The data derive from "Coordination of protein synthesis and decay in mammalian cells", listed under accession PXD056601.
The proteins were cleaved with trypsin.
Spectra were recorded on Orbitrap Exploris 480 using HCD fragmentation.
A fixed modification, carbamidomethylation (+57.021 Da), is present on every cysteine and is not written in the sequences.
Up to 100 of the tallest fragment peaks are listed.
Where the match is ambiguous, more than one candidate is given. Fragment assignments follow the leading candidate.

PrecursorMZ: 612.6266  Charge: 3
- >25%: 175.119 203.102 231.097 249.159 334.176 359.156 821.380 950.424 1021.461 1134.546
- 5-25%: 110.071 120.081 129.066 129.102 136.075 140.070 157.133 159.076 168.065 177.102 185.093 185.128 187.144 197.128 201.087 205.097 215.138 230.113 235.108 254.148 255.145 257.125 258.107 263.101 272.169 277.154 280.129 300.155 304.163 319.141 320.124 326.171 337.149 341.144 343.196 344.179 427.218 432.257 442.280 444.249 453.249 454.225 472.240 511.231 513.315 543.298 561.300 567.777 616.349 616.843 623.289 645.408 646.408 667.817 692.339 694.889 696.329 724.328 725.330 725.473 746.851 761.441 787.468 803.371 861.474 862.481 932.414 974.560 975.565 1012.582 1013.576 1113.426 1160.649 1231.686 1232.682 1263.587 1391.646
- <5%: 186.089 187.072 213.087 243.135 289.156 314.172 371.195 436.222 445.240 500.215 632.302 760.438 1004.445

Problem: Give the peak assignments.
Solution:
y1+	175.12
y2+	304.16
y3+	432.26
y4+	561.30
y5+	692.34
y6+	821.38
y7+	950.42
y8+	1021.46
y8++	511.23
y9+	1134.55
y9++	567.78
y10+	1263.59
y10++	632.30
y11++	667.82
y12+	1391.65
y12++	696.33
y13++	746.85
b2+	231.10
b3+	344.18
y6-H2O+	803.37
y7-H2O+	932.41
y10-H2O++	623.29
b2-H2O+	213.09
b3-H2O+	326.17
b4-H2O+	427.22
a2+	203.10
internal GA	129.07
internal IA-CO	157.13
internal TG	159.08
internal IA	185.13
internal IT-CO	187.14
internal IT-H2O	197.13
internal AE	201.09
internal IT	215.14
internal TGA	230.11
internal EI	243.14
internal GAE	258.11
internal AEI	314.17
internal ITGA	343.20
internal TGAE	359.16
internal GAEI	371.20

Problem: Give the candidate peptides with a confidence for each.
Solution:
#1 TEITGAEIAEEMEKER, probability 0.99

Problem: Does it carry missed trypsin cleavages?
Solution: Total missed: 1 (after K14).

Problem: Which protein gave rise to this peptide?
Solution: Arf-GAP with SH3 domain, ANK repeat and PH domain-containing protein 1 (Asap1, Q9QWY8), residues 196 to 211.

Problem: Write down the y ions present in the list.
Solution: y1, y2, y3, y4, y5, y6, y7, y8, y9, y10, y11, y12 and y13.